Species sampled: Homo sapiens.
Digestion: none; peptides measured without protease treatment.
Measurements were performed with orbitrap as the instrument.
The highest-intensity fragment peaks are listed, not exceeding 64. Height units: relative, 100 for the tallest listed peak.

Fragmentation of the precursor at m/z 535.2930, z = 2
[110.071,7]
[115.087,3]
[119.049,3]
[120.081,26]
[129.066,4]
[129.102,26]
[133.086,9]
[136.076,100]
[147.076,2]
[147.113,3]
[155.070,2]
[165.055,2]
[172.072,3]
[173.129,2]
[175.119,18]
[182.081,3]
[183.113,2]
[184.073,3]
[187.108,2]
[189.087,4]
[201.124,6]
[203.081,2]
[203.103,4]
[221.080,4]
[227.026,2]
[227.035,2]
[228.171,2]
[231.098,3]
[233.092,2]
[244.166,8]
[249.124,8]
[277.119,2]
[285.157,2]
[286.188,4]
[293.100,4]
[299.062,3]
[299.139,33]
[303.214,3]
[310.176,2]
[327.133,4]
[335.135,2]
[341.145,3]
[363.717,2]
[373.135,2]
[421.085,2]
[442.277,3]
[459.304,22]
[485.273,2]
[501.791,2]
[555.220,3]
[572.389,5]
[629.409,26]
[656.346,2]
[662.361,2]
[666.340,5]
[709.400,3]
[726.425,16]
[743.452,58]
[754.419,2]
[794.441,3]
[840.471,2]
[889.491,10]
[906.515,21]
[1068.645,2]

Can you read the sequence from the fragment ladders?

The precursor, m/z 535.2930 with charge state 2+, has neutral mass 1068.571 Da.

Reading from the C-terminal end, the y series starts at water plus a proton (19.018):
y1 175.119: +156.101 = R
y2 303.214: +128.095 = K
y? 459.304: +156.090 = a gap that could be R, or G + V
y? 572.389: +113.085 = L/I
y? 629.409: +57.020 = G
y? 743.452: +114.043 = N
y? 906.515: +163.063 = Y
Step from the final y ion to the whole peptide (MH+): 163.06 = Y

Putting the steps together: YYNGL[gap 156.090]KR. This is not a full sequence. Read L as L or I.

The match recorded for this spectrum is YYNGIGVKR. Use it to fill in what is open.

GV weighs 156.090, for the gap of 156.090.
Calculated mass 1068.572 Da; observed 1068.571 Da.

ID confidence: secure, 99%
Peak assignments: 136.076 (imm Y), 172.072 (internal NG), 175.119 (y1), 228.171 (internal VK), 285.157 (internal NGI), 286.188 (y2-NH3), 299.139 (a2), 303.214 (y2), 327.133 (b2), 335.135 (internal YNG), 363.717 (y7-NH3^2), 442.277 (y4-NH3), 459.304 (y4), 572.389 (y5), 629.409 (y6), 726.425 (y7-NH3), 743.452 (y7), 889.491 (y8-NH3), 906.515 (y8)